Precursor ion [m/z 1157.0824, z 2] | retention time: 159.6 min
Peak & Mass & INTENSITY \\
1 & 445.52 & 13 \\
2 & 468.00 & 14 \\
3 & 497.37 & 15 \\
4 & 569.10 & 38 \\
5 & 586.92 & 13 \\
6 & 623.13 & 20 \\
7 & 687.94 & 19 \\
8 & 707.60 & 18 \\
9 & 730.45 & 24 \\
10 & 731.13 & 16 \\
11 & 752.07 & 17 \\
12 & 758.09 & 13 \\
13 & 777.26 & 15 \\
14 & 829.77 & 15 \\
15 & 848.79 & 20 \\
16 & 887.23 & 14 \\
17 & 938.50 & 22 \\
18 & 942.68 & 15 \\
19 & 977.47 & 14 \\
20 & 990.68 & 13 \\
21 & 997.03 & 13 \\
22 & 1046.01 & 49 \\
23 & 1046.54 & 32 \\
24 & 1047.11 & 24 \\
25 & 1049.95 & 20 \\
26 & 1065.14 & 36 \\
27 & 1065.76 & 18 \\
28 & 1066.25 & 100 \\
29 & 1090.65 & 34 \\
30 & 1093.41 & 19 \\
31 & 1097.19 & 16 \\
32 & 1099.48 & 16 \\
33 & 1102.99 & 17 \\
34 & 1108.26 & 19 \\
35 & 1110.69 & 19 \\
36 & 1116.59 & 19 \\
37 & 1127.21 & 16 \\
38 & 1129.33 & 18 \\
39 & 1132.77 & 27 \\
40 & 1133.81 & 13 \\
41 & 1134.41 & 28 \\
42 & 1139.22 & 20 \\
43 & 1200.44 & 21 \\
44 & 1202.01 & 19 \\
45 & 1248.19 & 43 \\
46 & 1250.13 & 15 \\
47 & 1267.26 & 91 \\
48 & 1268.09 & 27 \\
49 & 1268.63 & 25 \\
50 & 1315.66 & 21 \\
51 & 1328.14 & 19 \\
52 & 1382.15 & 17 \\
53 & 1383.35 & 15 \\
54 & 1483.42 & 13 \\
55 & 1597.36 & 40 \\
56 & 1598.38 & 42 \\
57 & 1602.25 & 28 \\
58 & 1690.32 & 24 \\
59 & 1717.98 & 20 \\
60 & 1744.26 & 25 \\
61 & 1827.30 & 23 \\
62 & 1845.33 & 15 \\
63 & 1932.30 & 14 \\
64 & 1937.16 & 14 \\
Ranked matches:
  [TMTpro]-YTFNTDSDTEVLLATYR, good, 95%
Modifications: a TMTpro tag on the N-terminus | Formula: C97[13C]7H158N22[15N]2O35 | Calculated mass: 2312.1497 Da | Precursor error: +0.2 ppm | Share of listed intensity explained: 31% | Bond coverage: 7 of 16 | Neutral mass: 2312.150 Da | Stretches of unproven order: T5-D6, S7-D8, T9-L12, L13-R17
Interpreted peaks: y5 = 623.13, y9 = 1065.14, y11 = 1267.26, y13 = 1483.42, y14 = 1597.36, b1 = 468.00, b2 = 569.10, b6 = 1046.01, b8 = 1248.19, b12 = 1690.32, a3 = 687.94, y11+i = 1268.09, y14+i = 1598.38

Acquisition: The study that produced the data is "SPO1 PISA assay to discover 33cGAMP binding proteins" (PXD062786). organism=Bacillus phage SPO1. Sample conditions: material: phage-infected cell lysate; extract: soluble protein after heat treatment (PISA); multiplexed conditions: buffer control, 3′3′-cGAMP 200 µM, 3′3′-cGG 200 µM; heat gradient 48–58 °C. Digestion: trypsin. Acquired on Orbitrap Eclipse with CID. Fragment m/z values are accurate only to about 0.5.